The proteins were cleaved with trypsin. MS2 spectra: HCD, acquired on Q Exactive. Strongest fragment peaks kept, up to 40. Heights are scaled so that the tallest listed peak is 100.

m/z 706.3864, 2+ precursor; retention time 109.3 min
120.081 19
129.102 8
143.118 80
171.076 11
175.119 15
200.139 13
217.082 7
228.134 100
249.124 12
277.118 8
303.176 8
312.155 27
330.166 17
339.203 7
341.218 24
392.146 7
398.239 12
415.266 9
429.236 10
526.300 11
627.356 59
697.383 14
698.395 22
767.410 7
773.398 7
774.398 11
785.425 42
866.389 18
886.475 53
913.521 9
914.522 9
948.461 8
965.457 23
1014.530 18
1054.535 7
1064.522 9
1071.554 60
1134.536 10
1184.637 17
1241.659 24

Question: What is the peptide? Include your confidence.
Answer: [+57.0215]-IGLGQTSAPNLQR
Posterior probability: 85%

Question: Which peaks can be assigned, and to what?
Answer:
175.119 → y1
303.176 → y2
698.395 → y6
886.475 → y8
1014.530 → y9
1071.554 → y10
1184.637 → y11
1241.659 → y12
228.134 → b2
341.218 → b3
398.239 → b4
526.300 → b5
1054.535 → y10-NH3
767.410 → b8-H2O
143.118 → a1
200.139 → a2
697.383 → parent-H2O^2

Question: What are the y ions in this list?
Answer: y1, y2, y6, y8, y9, y10, y11 and y12.